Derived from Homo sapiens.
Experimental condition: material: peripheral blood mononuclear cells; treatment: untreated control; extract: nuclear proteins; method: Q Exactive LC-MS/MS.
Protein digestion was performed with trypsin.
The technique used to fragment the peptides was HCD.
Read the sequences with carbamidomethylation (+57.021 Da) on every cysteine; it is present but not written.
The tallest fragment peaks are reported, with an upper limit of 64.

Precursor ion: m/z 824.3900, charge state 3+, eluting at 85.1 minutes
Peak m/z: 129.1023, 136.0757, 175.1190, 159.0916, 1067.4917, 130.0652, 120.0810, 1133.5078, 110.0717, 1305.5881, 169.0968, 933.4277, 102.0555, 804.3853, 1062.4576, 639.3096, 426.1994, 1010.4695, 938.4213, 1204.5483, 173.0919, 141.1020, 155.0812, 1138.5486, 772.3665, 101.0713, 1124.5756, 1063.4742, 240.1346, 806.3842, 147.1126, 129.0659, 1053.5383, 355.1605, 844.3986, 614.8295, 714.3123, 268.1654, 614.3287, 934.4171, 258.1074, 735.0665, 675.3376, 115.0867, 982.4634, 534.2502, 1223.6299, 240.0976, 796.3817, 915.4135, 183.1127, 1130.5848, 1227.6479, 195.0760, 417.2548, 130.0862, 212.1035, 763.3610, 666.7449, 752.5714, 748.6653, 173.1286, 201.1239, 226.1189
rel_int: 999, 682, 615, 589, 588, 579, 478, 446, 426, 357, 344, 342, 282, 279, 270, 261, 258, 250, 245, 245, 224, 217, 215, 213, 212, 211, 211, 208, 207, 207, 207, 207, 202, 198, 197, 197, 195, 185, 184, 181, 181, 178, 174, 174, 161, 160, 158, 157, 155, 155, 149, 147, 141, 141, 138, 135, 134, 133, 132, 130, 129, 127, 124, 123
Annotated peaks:
175.1190 y1
159.0916 imm. W
1067.4917 b9
1133.5078 y9
1305.5881 y11
933.4277 y7
102.0555 imm. E
804.3853 y6
639.3096 b5
1010.4695 b8
1204.5483 y10
101.0713 imm. Q
806.3842 b7-H2O
675.3376 y5
534.2502 b9^2+
915.4135 y7-H2O
417.2548 y3
Best candidate: (pyro)-QREIEGQWGVTAAEEEEENKR
Posterior probability: 99%
Error: +4.9 ppm
Matched intensity: 33%
Protein's organism: Homo sapiens
Stretches of unproven order: Q1-E5, G6-W8, A13-E14, N19-K20